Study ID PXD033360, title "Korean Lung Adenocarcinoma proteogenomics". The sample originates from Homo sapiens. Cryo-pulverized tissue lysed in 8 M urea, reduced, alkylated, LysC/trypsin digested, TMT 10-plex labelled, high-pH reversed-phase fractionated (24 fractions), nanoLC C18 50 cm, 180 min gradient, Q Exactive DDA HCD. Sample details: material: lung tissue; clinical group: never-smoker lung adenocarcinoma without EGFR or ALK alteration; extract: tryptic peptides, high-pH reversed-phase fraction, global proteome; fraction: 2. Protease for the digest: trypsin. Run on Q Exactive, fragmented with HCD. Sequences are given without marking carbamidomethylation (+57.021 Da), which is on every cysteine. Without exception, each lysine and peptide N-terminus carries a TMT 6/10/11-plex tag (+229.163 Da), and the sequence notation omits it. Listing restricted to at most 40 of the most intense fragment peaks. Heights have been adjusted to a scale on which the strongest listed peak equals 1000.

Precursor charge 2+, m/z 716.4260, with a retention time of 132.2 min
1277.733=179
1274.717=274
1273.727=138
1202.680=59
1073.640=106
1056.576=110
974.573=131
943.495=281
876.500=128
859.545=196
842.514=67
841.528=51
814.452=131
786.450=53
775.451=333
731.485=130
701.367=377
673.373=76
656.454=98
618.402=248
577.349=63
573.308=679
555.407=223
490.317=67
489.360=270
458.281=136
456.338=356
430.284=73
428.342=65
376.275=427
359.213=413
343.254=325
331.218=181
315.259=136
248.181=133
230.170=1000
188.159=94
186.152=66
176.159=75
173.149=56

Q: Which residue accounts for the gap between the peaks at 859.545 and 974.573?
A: With a residue mass of 115.027, aspartate (D) matches the gap of 115.028.

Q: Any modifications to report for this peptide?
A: No, none.

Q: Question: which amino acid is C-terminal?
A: It is lysine (K).

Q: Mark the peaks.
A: 230.170: tag ion, 331.218: a1, 359.213: b1, 376.275: y1, 458.281: b2, 489.360: y2, 573.308: b3, 618.402: y3, 673.373: a4, 701.367: b4, 731.485: y4, 814.452: b5, 841.528: y5-H2O, 842.514: y5-NH3, 859.545: y5, 943.495: b6, 974.573: y6, 1056.576: b7, 1073.640: y7

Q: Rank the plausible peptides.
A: EVDQIELK, 99%
Likely co-fragmented peptide: LLVTPTSGGK, charge 2, m/z 715.95; its peaks: 456.338: b2, 490.317: y3, 555.407: b3, 577.349: y4, 656.454: b4, 775.451: y6, 876.500: y7